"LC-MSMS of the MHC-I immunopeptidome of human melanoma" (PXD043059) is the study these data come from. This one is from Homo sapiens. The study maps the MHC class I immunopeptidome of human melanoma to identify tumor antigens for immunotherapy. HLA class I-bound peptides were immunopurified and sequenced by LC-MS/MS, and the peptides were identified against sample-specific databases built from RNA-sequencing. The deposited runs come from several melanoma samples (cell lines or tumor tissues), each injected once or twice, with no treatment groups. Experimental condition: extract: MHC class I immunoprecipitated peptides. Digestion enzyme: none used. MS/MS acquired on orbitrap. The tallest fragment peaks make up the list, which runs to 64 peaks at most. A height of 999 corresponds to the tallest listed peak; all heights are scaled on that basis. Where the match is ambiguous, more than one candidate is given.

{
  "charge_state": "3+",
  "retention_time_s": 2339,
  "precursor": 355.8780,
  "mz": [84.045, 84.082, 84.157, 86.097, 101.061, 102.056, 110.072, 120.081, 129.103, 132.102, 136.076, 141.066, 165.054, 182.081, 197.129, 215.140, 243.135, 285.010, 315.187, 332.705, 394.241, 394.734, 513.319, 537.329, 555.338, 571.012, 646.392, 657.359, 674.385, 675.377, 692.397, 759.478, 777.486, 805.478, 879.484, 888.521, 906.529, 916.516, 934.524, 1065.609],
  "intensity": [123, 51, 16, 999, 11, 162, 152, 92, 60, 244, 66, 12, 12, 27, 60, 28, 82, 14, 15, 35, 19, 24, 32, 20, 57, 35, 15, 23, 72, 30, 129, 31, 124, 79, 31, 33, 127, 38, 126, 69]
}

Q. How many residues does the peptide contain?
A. 8 residues.

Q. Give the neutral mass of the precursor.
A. From (m/z − 1.00728) × 3 we get 1064.612 Da.

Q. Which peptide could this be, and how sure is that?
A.
- ELRRHLEL (prob. 0.95)

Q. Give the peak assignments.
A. 84.045 [E-H2O immonium] | 86.097 [L/I immonium] | 102.056 [a(1)+] | 110.072 [H immonium] | 132.102 [y(1)+] | 215.140 [a(2)+] | 243.135 [b(2)+] | 394.241 [b(6)-H2O++] | 394.734 [b(6)-NH3++] | 537.329 [b(4)-H2O+] | 555.338 [b(4)+] | 674.385 [b(5)-H2O+] | 675.377 [b(5)-NH3+] | 692.397 [b(5)+] | 777.486 [a(6)+] | 805.478 [b(6)+] | 906.529 [a(7)+] | 916.516 [b(7)-H2O+] | 934.524 [b(7)+]

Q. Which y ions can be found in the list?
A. y1.

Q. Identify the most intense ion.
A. The ion L/I immonium accounts for m/z 86.097: the immonium ion of leucine or isoleucine.

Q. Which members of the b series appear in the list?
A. b2, b4, b5, b6 and b7.